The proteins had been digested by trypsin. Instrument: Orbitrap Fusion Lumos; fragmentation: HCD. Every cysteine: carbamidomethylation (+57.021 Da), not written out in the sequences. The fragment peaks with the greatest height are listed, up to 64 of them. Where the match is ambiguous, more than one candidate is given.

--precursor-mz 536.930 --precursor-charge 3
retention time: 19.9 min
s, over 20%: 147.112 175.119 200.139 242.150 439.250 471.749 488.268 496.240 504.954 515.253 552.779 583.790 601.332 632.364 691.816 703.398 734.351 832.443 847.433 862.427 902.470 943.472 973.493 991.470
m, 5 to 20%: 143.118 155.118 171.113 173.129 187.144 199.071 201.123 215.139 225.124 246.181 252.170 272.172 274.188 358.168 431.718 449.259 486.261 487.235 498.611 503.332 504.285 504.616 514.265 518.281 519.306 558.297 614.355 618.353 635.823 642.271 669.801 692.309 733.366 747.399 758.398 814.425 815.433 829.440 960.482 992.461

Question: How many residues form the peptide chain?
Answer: 14 residues long.

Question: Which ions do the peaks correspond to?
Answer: 175.12 is y1+ | 274.19 is y2+ | 503.33 is y4+ | 252.17 is y4++ | 618.35 is y5+ | 747.40 is y6+ | 862.43 is y7+ | 431.72 is y7++ | 991.47 is y8+ | 496.24 is y8++ | 552.78 is y9++ | 601.33 is y5-NH3+ | 487.24 is y8-H2O++

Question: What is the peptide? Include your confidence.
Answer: STNTTIEDEDTKVR [near certain]

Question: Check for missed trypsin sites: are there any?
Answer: 1, on the C-terminal side of K12.

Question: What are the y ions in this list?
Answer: y1, y2, y4, y5, y6, y7, y8 and y9.

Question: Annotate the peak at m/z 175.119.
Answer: m/z 175.119 corresponds to y1+, i.e. the last residue (R), charge 1+.

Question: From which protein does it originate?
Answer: Calcium/calmodulin-dependent protein kinase type II subunit alpha (Camk2a, P11798), residues 333 to 346.